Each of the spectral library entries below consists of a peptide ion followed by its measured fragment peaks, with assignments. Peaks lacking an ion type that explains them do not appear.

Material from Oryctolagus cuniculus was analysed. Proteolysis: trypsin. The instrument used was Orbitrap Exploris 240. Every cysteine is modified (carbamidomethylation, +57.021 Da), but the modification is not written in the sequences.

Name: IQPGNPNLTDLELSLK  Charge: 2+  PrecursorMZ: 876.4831
#1 129.102, 0.897 [y1-18]
#2 130.086, 0.405 [y1-17]
#3 147.113, 0.640 [y1]
#4 225.125, 0.197 [b2-17]
#5 242.151, 0.501 [b2]
#6 260.196, 0.209 [y2]
#7 269.125, 1.000 [int(PGN)]
#8 283.144, 0.155 [int(QPG)]
#9 339.204, 0.157 [b3]
#10 347.230, 0.197 [y3]
#11 702.443, 0.162 [y6]
#12 755.919, 0.337 [y14(2+)]
#13 817.476, 0.204 [y7]
#14 918.518, 0.445 [y8]
#15 1031.612, 0.232 [y9]
#16 1242.706, 0.825 [y11]
#17 1510.820, 0.452 [y14]
Match confidence: high